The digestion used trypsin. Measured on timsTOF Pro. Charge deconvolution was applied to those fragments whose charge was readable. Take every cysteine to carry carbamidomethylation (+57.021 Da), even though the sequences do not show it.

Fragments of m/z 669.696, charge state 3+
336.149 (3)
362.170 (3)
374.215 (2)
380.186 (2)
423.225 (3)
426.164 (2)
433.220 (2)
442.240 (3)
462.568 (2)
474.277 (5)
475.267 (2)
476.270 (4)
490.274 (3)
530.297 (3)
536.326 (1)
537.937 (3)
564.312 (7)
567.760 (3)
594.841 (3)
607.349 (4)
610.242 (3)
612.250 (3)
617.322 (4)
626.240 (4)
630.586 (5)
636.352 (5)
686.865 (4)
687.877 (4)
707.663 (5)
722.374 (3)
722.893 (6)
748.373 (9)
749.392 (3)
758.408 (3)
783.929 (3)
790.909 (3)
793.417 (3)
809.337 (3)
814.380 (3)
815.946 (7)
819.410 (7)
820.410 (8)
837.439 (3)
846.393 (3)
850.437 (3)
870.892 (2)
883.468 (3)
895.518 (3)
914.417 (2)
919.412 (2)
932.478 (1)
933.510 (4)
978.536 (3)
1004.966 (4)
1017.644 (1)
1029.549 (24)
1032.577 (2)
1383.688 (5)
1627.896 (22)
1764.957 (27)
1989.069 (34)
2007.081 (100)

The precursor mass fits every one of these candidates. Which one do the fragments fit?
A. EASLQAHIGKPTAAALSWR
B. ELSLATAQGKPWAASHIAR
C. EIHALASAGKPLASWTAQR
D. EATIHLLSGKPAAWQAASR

C, namely EIHALASAGKPLASWTAQR. b and y ions matched: 2 for A, 1 for B, 16 for C and 0 for D.

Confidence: secure
Identified fragments: y3 at 374.215; b3 at 380.186; b4-H2O at 433.220; y4 at 475.267; b5 at 564.312; b12++ at 594.841; y13++ at 686.865; b7 at 722.374; y6 at 748.373; b15-NH3++ at 758.408; b8 at 793.417; y7 at 819.410; b9 at 850.437; y8 at 932.478; b10 at 978.536; y9 at 1029.549; y16 at 1627.896; y17 at 1764.957; parent at 2007.081